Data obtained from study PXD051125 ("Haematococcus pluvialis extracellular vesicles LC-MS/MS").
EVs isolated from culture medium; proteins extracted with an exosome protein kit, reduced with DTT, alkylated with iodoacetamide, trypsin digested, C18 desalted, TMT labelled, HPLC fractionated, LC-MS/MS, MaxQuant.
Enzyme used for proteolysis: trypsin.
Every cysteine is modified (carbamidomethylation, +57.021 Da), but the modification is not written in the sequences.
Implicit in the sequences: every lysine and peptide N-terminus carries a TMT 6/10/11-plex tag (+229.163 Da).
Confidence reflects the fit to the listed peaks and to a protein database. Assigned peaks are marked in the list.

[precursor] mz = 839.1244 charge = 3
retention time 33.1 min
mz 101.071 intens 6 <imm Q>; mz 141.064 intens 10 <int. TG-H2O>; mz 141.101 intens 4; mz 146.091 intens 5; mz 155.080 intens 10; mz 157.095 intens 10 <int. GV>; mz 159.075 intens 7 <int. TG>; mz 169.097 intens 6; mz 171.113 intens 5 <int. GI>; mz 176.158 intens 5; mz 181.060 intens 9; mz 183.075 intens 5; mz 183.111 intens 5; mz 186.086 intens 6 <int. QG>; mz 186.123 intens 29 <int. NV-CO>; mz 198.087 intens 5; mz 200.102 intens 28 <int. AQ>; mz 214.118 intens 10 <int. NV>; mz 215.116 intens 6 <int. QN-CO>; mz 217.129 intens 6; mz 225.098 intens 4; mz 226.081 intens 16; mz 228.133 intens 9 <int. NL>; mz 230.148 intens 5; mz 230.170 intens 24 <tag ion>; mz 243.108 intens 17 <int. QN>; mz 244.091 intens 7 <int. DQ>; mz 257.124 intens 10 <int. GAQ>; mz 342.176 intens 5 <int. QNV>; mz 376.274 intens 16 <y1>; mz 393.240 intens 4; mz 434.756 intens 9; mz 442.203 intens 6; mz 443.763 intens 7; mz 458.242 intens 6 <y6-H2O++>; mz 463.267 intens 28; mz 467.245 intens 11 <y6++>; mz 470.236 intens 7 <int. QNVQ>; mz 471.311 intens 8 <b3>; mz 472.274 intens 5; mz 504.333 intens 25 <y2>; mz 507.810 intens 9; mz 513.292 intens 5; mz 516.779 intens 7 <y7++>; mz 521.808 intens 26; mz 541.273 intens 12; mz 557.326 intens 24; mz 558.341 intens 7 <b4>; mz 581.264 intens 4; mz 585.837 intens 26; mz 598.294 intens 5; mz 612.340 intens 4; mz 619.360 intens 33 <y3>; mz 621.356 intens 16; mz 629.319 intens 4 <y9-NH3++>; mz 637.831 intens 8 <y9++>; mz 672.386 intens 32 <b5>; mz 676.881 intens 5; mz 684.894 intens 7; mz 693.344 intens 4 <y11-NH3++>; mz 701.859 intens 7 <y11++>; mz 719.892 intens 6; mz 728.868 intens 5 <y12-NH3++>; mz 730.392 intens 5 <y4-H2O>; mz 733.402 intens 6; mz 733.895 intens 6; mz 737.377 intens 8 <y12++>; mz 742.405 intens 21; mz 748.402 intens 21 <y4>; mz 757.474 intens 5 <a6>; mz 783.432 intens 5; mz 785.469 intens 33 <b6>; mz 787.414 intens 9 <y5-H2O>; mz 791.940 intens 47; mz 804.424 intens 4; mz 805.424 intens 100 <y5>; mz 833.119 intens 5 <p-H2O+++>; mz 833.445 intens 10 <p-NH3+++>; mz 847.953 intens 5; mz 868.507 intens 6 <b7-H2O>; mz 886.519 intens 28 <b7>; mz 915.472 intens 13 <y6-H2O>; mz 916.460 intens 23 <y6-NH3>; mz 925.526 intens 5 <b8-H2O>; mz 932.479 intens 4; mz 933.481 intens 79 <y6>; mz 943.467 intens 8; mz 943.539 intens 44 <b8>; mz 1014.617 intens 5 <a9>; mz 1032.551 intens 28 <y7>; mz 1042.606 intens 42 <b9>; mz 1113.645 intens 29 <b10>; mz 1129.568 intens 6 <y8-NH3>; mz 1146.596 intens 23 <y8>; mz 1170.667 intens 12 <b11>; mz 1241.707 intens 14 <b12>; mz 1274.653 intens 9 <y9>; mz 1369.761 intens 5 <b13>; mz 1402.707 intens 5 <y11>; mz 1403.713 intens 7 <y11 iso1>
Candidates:
* AGISNLTGVAGAQNVQGEDQK: 0.99
Molecular formula: C100[13C]8H181N29[15N]2O37 | Theoretical neutral mass: 2514.3444 Da | Mass error: +2.8 ppm | Explained intensity: 70% | Bond coverage: 18 of 20 | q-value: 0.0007 | From protein: fructose-bisphosphatase (HaLaN_13288, A0A699Z2K5) | Precursor neutral mass: 2514.351 Da | Residues whose order the peaks leave open: A1-I3